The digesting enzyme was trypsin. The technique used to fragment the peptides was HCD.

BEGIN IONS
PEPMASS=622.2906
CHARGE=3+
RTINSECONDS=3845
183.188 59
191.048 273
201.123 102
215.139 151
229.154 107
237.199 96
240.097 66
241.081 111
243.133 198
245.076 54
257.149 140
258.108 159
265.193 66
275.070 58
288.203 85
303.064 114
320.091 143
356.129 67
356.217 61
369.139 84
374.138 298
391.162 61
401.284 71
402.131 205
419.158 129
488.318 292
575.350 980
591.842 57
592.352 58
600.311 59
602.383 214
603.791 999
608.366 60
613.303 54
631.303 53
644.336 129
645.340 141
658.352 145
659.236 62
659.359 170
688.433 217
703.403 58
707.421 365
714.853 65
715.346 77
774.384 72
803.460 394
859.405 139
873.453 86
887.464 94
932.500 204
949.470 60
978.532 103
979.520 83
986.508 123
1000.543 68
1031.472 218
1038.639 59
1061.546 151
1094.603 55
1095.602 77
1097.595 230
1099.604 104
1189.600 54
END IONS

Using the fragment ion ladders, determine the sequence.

The precursor at m/z 622.2906 with charge 3+ has a neutral mass of 1863.850 Da.

y ladder, starting at 19.018 for water plus a proton, read from the C-terminus:
y2 288.203: +269.185 = a gap (could be L/I + R, in either order)
y3 401.284: +113.081 = L/I
y4 488.318: +87.034 = S
y5 575.350: +87.032 = S
y6 688.433: +113.083 = L/I
y7 803.460: +115.027 = D
y8 932.500: +129.040 = E
y9 1061.546: +129.046 = E
y10 1189.600: +128.054 = Q
Step from the last y ion to MH+: 675.26 = an unassigned stretch

b ions, from the N-terminus, starting at a proton (1.007):
b1 191.048: +190.041 = M(+15.99) with the terminal +43.01
b2 320.091: +129.043 = E
b3 419.158: +99.067 = V

Across the two ladders, b 419.158 to the complement of y 1189.600: 257.11 = a gap (could be A + W, or E + Q, in either order)

Sequence with mass gaps: (carb)-M(ox)EV[gap 257.11]QEEDLSSL[gap 269.185]. Mass does not tell L from I, so L stands for either.

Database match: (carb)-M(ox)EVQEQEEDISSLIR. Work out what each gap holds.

257.11 = QE (calculated 257.101)
269.185 = IR (calculated 269.185)
The peptide's calculated mass is 1863.852 Da.

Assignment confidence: 0.99
Matched peaks:
m/z 288.203: y2+
m/z 401.284: y3+
m/z 488.318: y4+
m/z 575.350: y5+
m/z 688.433: y6+
m/z 803.460: y7+
m/z 932.500: y8+
m/z 1061.546: y9+
m/z 1189.600: y10+
m/z 191.048: b1+
m/z 320.091: b2+
m/z 419.158: b3+
m/z 714.853: y12-H2O++
m/z 715.346: y12-NH3++
m/z 659.236: b5-NH3+
m/z 391.162: a3+